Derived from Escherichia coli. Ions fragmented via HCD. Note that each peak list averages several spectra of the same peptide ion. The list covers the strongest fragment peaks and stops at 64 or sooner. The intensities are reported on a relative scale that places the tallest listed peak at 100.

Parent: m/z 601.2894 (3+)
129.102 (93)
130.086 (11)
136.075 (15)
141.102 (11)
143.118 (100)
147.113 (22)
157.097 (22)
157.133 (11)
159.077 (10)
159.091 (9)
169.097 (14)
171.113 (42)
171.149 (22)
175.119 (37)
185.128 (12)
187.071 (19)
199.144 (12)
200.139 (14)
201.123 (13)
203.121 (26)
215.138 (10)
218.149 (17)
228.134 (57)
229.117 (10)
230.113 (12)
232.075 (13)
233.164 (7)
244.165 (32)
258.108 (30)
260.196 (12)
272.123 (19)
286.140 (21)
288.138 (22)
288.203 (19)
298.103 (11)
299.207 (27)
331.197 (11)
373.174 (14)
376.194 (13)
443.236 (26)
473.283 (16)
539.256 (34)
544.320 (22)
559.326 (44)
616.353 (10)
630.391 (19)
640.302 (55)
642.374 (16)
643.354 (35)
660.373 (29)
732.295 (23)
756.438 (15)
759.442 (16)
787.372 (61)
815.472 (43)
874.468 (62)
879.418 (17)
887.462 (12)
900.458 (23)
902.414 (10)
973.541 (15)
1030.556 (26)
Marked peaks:
175.12 → y1
376.19 → y3
539.26 → y4
640.30 → y5
787.37 → y6
900.46 → y7
232.08 → b2
732.30 → b7
136.08 → immonium Y
Shortlist:
1) AC[Carbamidomethyl]TQAAEVALFTYNSR (prob. 0.99)
Chemical formula: C77H120N22O26S
Calculated monoisotopic mass: 1800.8465 Da
Protein: Uncharacterized protein YaeQ (yaeQ, P0AA97)
Protein's organism: Escherichia coli
Order taken from the database: A1-C2, T3-E7, V8-A9, N14-S15